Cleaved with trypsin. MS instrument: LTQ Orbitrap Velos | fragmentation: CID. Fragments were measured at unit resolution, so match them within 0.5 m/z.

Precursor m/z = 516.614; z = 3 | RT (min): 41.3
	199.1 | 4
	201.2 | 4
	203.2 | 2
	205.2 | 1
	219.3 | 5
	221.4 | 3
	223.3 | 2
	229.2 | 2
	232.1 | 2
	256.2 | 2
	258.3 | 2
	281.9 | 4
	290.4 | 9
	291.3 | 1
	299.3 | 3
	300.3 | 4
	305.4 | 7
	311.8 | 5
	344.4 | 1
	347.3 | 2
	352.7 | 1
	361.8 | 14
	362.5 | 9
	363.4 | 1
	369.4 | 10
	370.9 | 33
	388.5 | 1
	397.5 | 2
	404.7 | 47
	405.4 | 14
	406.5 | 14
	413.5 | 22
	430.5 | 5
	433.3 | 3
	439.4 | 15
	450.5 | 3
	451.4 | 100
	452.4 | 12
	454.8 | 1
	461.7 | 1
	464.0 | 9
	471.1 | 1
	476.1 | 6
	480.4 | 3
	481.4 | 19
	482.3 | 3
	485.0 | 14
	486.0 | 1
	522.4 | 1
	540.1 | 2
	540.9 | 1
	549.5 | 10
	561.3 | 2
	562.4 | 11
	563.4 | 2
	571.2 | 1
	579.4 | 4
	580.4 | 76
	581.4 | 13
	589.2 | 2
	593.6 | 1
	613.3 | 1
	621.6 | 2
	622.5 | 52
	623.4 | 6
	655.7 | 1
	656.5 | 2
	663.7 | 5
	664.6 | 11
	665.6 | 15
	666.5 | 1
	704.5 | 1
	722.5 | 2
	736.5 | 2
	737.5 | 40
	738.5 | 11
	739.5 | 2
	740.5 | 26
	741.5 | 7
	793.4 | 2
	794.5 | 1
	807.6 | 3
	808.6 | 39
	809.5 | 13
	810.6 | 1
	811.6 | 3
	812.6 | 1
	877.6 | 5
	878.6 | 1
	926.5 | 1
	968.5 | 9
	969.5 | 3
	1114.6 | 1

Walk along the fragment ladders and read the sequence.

The neutral mass is 1546.820 Da for the 3+ precursor at m/z 516.614.

y series (read from the C-terminus; start 19.018, water plus a proton):
y1 451.4: +432.4 = K(+304.21)
y2 580.4: +129.0 = E
y3 740.5: +160.1 = C(+57.02)
y4 811.6: +71.1 = A
y5 926.5: +114.9 = D
The whole peptide (MH+) lies 621.3 above the last y ion, matching a gap that may be M + W, after taking off the terminal +304.21 (this step gives no order)

b fragments, read from the N-terminus, starting with one proton (1.007):
b1 362.5: +361.5 = G with the terminal +304.21
b3 622.5: +260.0 = a gap that may be E + M, or F + L/I, or L/I + M(+15.99), or P + Y (this step gives no order)
b4 737.5: +115.0 = D
b5 808.6: +71.1 = A
b6 968.5: +159.9 = C(+57.02)
From the end of the b ladder to the whole peptide (MH+, less water): 561.3 = a gap that may be E + K(+304.21) (this step gives no order)

Putting the steps together: [+304.2054]-G[260.0 Da]DAC[+57.0215]EK[+304.2054]. This is not a full sequence.

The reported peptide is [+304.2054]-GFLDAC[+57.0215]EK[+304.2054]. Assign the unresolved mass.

The gap of 260.0 is FL, calculated 260.152.
The whole peptide comes to 1546.827 Da, against 1546.820 measured.

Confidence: 0.99
What each peak is: 451.4 (y1) | 580.4 (y2) | 740.5 (y3) | 370.9 (y3 2+) | 811.6 (y4) | 926.5 (y5) | 464.0 (y5 2+) | 362.5 (b1) | 622.5 (b3) | 737.5 (b4) | 369.4 (b4 2+) | 808.6 (b5) | 404.7 (b5 2+) | 968.5 (b6) | 485.0 (b6 2+) | 549.5 (b7 2+) | 433.3 (y1-H2O) | 562.4 (y2-H2O) | 722.5 (y3-H2O) | 481.4 (a2) | 363.4 (b1 isotope) | 452.4 (y1 isotope) | 563.4 (y2-H2O isotope) | 581.4 (y2 isotope) | 623.4 (b3 isotope) | 738.5 (b4 isotope) | 741.5 (y3 isotope) | 809.5 (b5 isotope) | 812.6 (y4 isotope) | 969.5 (b6 isotope)